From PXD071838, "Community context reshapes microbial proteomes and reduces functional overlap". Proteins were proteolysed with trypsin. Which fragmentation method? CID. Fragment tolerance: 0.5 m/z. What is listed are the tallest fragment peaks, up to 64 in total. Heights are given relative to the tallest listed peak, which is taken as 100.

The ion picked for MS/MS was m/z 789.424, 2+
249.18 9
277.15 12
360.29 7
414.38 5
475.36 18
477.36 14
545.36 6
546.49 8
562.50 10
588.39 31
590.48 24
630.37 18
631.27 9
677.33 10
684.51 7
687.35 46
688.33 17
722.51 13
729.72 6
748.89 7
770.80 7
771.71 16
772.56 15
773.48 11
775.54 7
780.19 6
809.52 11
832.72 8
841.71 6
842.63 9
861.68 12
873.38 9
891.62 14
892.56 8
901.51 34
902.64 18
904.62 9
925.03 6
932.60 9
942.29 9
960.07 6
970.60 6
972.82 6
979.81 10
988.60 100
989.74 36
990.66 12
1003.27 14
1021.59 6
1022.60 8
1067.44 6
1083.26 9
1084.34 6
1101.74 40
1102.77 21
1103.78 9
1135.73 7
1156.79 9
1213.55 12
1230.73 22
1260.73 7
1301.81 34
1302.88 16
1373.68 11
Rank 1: YLAELSDVVIDAAAK - 0.99
Chemical formula: C71H116N16O24
Share of listed intensity explained: 62%
From protein: ATP synthase subunit b (atpF, A0A1M6DXI9)
Species: Butyrivibrio fibrisolvens
Assignments:
249.18 9 a2
277.15 12 b2
360.29 7 y4
414.38 5 ?
475.36 18 y5
477.36 14 b4
545.36 6 ?
546.49 8 ?
562.50 10 a5
588.39 31 y6
590.48 24 b5
630.37 18 ?
631.27 9 ?
677.33 10 b6
684.51 7 ?
687.35 46 y7
688.33 17 y7+i
722.51 13 ?
729.72 6 ?
748.89 7 ?
770.80 7 ?
771.71 16 ?
772.56 15 ?
773.48 11 ?
775.54 7 b7-17
780.19 6 ?
809.52 11 ?
832.72 8 ?
841.71 6 ?
842.63 9 ?
861.68 12 ?
873.38 9 ?
891.62 14 b8
892.56 8 b8+i
901.51 34 y9
902.64 18 y9+i
904.62 9 ?
925.03 6 ?
932.60 9 ?
942.29 9 ?
960.07 6 ?
970.60 6 y10-18
972.82 6 ?
979.81 10 ?
988.60 100 y10
989.74 36 y10+i
990.66 12 b9
1003.27 14 ?
1021.59 6 ?
1022.60 8 ?
1067.44 6 ?
1083.26 9 ?
1084.34 6 ?
1101.74 40 y11
1102.77 21 y11+i
1103.78 9 ?
1135.73 7 ?
1156.79 9 ?
1213.55 12 ?
1230.73 22 y12
1260.73 7 ?
1301.81 34 y13
1302.88 16 y13+i
1373.68 11 ?